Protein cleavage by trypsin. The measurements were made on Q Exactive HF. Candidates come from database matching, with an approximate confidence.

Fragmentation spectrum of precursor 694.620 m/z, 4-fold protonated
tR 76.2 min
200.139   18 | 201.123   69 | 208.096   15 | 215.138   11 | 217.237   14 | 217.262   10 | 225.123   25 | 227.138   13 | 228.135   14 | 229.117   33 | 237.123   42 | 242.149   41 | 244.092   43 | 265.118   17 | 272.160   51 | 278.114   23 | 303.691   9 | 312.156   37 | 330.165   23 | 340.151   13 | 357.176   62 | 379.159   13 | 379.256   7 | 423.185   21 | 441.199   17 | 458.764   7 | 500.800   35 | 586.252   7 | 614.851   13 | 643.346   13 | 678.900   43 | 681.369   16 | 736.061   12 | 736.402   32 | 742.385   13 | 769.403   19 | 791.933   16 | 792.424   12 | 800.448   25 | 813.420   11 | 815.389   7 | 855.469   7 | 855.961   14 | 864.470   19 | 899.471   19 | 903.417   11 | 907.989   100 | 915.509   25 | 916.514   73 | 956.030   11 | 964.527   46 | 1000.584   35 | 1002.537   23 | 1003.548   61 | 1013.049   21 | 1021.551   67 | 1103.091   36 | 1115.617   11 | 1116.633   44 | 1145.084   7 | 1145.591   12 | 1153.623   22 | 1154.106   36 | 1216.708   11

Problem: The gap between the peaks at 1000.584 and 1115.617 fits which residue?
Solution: The spacing comes out at 115.033. That corresponds to aspartate (D), residue mass 115.027.

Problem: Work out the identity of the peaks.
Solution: 379.256 [y6++]; 1000.584 [y8 +NE]; 500.800 [y8++]; 1115.617 [y9 +D]; 614.851 [y10++ +I]; 678.900 [y11++ +K]; 736.402 [y12++ +D]; 800.448 [y13++ +Q]; 864.470 [y14++ +Q]; 907.989 [y15++ +S]; 964.527 [y16++ +L]; 643.346 [y16+++]; 1021.551 [y17++ +N]; 681.369 [y17+++]; 1103.091 [y18++ +Y]; 1153.623 [y19++ +T]; 769.403 [y19+++]; 242.149 [b2 +IQ]; 357.176 [b3 +D]; 791.933 [y13-NH3++]; 855.469 [y14-H2O++]; 855.961 [y14-NH3++]; 899.471 [y15-NH3++]; 956.030 [y16-NH3++]; 1013.049 [y17-NH3++]; 1145.084 [y19-NH3++]; 225.123 [b2-NH3]; 340.151 [b3-NH3]; 200.139 [NL-CO internal]; 201.123 [LS internal]; 215.138 [LT internal]; 228.135 [NL internal]; 229.117 [DL internal]; 237.123 [TY-CO internal]; 244.092 [QD internal]; 265.118 [TY internal]; 278.114 [YN internal]; 312.156 [DLT-H2O internal]; 330.165 [DLT internal]; 379.159 [TYN internal]; 1145.591 [y19-NH3++ M+1]

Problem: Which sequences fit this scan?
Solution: {"IQDLTYNLSQQDKIDNELTVIRR": "confident, 99%"}

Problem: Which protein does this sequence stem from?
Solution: Tyrosine--tRNA ligase (tyrS, Q8DS44), residues 386 to 408.

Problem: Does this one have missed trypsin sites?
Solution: 2 altogether: after K13 and R22.